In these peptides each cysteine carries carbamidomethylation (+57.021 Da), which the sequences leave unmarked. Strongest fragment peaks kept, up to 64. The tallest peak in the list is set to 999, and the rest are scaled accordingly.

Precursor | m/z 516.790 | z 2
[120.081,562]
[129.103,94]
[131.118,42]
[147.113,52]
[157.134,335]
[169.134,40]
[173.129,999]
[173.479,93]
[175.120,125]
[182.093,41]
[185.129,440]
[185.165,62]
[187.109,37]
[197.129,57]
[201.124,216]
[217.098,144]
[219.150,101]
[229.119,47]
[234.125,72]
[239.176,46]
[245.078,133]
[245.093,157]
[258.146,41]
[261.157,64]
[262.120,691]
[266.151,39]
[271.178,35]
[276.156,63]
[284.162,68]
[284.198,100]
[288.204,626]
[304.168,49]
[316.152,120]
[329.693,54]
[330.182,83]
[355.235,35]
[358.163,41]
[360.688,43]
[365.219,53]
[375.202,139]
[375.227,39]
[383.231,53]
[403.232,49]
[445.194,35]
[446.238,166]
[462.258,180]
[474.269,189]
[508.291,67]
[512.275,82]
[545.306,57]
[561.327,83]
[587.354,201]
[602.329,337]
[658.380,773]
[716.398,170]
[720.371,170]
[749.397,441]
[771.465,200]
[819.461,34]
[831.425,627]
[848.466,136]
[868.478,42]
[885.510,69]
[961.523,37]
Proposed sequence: FNLPVSVEK
Posterior probability: 99%
Explained intensity: 34% | Cleavages seen: 8 of 8 | From protein: Alcohol dehydrogenase, iron-containing (DVU_2396, Q729F5) | Measured neutral mass: 1031.565 Da | Residues whose order the peaks leave open: none
Fragment ions:
y1 147.11
y2 276.16
y3 375.23
y4 462.26
y5 561.33
y6 658.38
y6²⁺ 329.69
y7 771.47
y8 885.51
b2 262.12
b3 375.20
y1-H2O 129.10
y2-H2O 258.15
y8-NH3 868.48
b2-NH3 245.09
a2 234.13
int(PVS-H2O) 266.15
int(PVS) 284.16
int(PVSV) 383.23
int(PVSVE) 512.28
immonium F 120.08
Looks chimeric with: SLDEIADLR, charge 2, m/z 516.27; its peaks: y1 175.12, b2 201.12, y2 288.20, b3 316.15, y3 403.23, b4 445.19, y4 474.27, y5 587.35, y6 716.40, y7 831.43

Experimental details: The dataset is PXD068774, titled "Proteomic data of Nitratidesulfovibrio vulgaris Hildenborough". organism=Nitratidesulfovibrio vulgaris str. Hildenborough. Conditions of this sample: strain: Hildenborough DSM 644; material: whole cell pellet; treatment: no sulfamethoxazole; dose: 0 µM; medium: hydrogen, acetate, sulfate; time: day 31, late stationary phase; extract: tryptic digest of crude extract. Digestion protease: trypsin. The instrument was Orbitrap Fusion, and the fragmentation method was HCD.